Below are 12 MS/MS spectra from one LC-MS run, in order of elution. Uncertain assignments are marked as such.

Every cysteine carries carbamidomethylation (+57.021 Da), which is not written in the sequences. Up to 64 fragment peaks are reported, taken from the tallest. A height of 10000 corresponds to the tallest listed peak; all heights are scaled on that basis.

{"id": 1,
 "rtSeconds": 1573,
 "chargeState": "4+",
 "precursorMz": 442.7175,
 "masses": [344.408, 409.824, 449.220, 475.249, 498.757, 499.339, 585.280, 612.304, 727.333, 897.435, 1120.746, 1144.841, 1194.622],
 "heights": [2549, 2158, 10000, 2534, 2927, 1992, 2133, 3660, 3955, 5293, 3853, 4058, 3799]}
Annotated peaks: 475.25 = y3 +YHR | 612.30 = y4 +H | 727.33 = y5 +D | 897.44 = y7 +AV | 449.22 = y7²⁺ | 498.76 = y8²⁺ +V
Likeliest peptide: ILDGSNGDVAVDHYHR (0.90)
Molecular formula: C75H114N24O26
Precursor error: +4.1 ppm
Matched intensity: 58%
Neutral mass: 1766.841 Da

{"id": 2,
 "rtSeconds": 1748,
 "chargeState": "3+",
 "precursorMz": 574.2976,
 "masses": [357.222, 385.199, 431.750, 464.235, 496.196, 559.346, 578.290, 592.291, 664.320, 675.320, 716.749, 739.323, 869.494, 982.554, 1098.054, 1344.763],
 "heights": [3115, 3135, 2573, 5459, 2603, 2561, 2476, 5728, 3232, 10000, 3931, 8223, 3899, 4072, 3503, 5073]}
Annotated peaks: 464.24 = y4 | 592.29 = y5 +Q | 739.32 = y6 +M[+15.9949] | 982.55 = b10 | 675.32 = y6-CH4SO
Likeliest peptide: LKDLPASSGIM[+15.9949]QTMGR (0.60)
Neutral mass: 1719.871 Da

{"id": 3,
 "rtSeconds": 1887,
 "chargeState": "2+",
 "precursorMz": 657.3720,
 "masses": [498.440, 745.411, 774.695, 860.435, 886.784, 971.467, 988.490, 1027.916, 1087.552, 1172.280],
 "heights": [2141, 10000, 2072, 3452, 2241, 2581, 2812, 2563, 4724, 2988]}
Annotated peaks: 745.41 = y7 | 860.44 = y8 +D | 988.49 = y9 +Q | 1087.55 = y10 +V | 971.47 = y9-NH3
Likeliest peptide: IIVQDPTGLETK (0.90)
Molecular formula: C58H100N14O20
Precursor error: +4.3 ppm
Matched intensity: 66%
Neutral mass: 1312.729 Da

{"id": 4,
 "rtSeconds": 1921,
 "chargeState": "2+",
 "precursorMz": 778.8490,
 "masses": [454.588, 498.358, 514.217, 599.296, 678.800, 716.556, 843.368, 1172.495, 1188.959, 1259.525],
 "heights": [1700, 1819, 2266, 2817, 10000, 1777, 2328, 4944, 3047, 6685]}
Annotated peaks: 599.30 = y4 | 1172.50 = y9 | 1259.53 = y10 +S | 678.80 = y11²⁺ +P | 843.37 = b8 | 514.22 = int PSAEE
Likeliest peptide: SIPSAEEEDFNYR (0.90)
Molecular formula: C67H97N17O26
Precursor error: +2.8 ppm
Matched intensity: 78%
Neutral mass: 1555.683 Da

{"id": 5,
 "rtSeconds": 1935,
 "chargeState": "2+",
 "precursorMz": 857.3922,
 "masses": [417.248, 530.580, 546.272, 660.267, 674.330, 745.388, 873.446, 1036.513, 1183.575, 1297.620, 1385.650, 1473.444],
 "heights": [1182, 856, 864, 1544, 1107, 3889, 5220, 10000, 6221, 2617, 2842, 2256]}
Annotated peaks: 417.25 = y3 +LER | 745.39 = y6 +AQE | 873.45 = y7 +Q | 1036.51 = y8 +Y | 1183.58 = y9 +F | 1297.62 = y10 +N | 660.27 = b6-H2O
Likeliest peptide: EAESNFYQAQELER (0.90)
Molecular formula: C73H108N20O28
Precursor error: +3.3 ppm
Matched intensity: 79%
Neutral mass: 1712.770 Da

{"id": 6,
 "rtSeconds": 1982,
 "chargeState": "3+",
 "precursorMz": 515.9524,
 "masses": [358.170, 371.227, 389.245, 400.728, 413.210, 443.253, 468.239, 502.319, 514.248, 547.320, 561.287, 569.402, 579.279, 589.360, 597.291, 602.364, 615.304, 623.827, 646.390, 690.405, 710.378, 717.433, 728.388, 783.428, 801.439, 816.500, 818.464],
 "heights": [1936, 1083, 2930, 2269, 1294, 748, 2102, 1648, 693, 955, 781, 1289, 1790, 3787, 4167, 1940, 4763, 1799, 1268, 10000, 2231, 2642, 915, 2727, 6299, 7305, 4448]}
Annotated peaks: 389.25 = y3 +LEK | 502.32 = y4 +L | 589.36 = y5 +S | 690.41 = y6 +T | 818.46 = y7 +Q | 371.23 = b3 +EKL | 615.30 = b5 +DE | 728.39 = b6 +I | 801.44 = y7-NH3 | 400.73 = y7-H2O²⁺ | 468.24 = b4-H2O | 597.29 = b5-H2O | 710.38 = b6-H2O | 514.25 = b9-NH3²⁺ | 443.25 = int SLLE
Likeliest peptide: EKLDEIQTSLLEK (0.99)
Molecular formula: C67H116N16O25
Precursor error: +3.6 ppm
Matched intensity: 65%
Neutral mass: 1544.835 Da

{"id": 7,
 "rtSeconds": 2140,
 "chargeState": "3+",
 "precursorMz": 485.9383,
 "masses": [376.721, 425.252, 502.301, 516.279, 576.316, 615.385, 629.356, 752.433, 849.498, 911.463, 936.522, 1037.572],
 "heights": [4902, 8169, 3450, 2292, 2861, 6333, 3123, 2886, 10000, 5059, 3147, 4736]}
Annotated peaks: 502.30 = y4 | 615.39 = y5 +L | 752.43 = y6 +H | 376.72 = y6²⁺ | 849.50 = y7 +P | 425.25 = y7²⁺ | 936.52 = y8 +S | 1037.57 = y9 +T | 576.32 = int PHLID
Likeliest peptide: TGLFTSPHLIDVR (0.99)
Molecular formula: C66H106N18O19
Precursor error: +3.4 ppm
Matched intensity: 82%
Neutral mass: 1454.793 Da

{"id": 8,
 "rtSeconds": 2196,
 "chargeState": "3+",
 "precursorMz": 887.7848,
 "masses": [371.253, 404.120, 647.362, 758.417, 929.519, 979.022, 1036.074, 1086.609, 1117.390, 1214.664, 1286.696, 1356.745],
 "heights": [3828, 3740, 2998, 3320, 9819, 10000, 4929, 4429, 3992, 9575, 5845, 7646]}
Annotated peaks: 929.52 = y8 | 1214.66 = y11 +EGV | 1356.75 = y13 +AA | 979.02 = y19²⁺ | 404.12 = b3 +NCE
Likeliest peptide: NCESTLVVDSTVAAEGVPLKDTVEK (0.60)
Neutral mass: 2660.333 Da

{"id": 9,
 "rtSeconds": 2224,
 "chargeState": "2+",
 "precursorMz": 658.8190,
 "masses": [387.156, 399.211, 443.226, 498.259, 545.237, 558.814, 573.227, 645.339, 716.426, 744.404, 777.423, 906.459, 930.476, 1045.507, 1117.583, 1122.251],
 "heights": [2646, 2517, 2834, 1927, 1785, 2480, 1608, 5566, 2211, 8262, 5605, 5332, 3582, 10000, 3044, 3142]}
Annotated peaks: 498.26 = y4 | 645.34 = y5 +F | 744.40 = y6 +V | 930.48 = y7 +W | 1045.51 = y8 +D | 387.16 = b4 | 573.23 = b5 +W | 545.24 = a5
Likeliest peptide: DGVDWVFVDHK (0.99)
Molecular formula: C61H85N15O18
Precursor error: +2.8 ppm
Matched intensity: 57%
Neutral mass: 1315.623 Da

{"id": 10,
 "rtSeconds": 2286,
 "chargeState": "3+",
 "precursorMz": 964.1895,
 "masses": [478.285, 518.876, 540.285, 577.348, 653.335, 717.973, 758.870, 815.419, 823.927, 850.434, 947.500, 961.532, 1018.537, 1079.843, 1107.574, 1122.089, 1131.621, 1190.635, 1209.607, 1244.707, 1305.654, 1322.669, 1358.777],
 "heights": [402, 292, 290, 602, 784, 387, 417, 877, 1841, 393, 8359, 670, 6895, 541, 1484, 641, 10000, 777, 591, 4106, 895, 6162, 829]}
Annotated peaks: 850.43 = y7 | 947.50 = y8 +P | 1018.54 = y9 +A | 1131.62 = y10 +I | 1244.71 = y11 +I | 478.29 = b4 | 577.35 = b5 +V | 1107.57 = b10 | 1322.67 = b12 +TN | 823.93 = b15²⁺ +PNL | 1190.64 = b11-H2O | 1305.65 = b12-NH3 | 653.34 = b12-NH3²⁺ | 758.87 = b14-NH3²⁺ | 815.42 = b15-NH3²⁺
Likeliest peptide: VLQHVSNSIETNPNLIIAPVNYEGIR (0.90)
Molecular formula: C128H208N36O40
Precursor error: +4.1 ppm
Matched intensity: 91%
Neutral mass: 2889.547 Da

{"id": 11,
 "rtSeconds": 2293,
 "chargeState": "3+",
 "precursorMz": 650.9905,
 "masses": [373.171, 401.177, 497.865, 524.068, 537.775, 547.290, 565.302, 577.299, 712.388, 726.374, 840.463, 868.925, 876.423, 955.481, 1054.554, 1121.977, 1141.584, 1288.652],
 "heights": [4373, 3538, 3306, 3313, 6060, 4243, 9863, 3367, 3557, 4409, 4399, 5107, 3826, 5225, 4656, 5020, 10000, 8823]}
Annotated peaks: 565.30 = y5 | 840.46 = y7 +KF | 955.48 = y8 +D | 1054.55 = y9 +V | 1141.58 = y10 +S | 1288.65 = y11 +F | 726.37 = y12²⁺ +Y | 868.93 = y15²⁺ +GDI | 547.29 = y5-H2O
Likeliest peptide: VDGDIYFSVDKFPTYGK (0.99)
Molecular formula: C92H131N19O28
Precursor error: +4.4 ppm
Matched intensity: 61%
Neutral mass: 1949.950 Da

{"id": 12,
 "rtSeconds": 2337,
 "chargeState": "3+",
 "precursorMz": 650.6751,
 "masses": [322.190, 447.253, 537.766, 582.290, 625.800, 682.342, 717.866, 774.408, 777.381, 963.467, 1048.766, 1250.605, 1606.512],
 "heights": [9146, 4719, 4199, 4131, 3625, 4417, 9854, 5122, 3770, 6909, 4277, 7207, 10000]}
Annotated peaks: 322.19 = y2 +FR | 777.38 = y6 | 963.47 = y8 +DA | 582.29 = y10²⁺ +SL | 1250.61 = y11 +S | 625.80 = y11²⁺ | 682.34 = y12²⁺ +L | 717.87 = y13²⁺ +A | 774.41 = y14²⁺ +L
Likeliest peptide: AMTVLALSSLDAKPDDFR (0.90)
Molecular formula: C85H140N22O28S
Precursor error: +5.5 ppm
Matched intensity: 70%
Neutral mass: 1949.003 Da

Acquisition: The sample was obtained from Arabidopsis thaliana. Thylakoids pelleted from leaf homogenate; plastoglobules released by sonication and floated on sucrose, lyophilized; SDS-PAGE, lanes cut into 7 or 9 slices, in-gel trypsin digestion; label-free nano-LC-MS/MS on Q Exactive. Sample conditions: strain: Col-0; time: 2.5 weeks growth; medium: soil, 16 hour photoperiod. The protease used was trypsin. Instrument of acquisition: Q Exactive.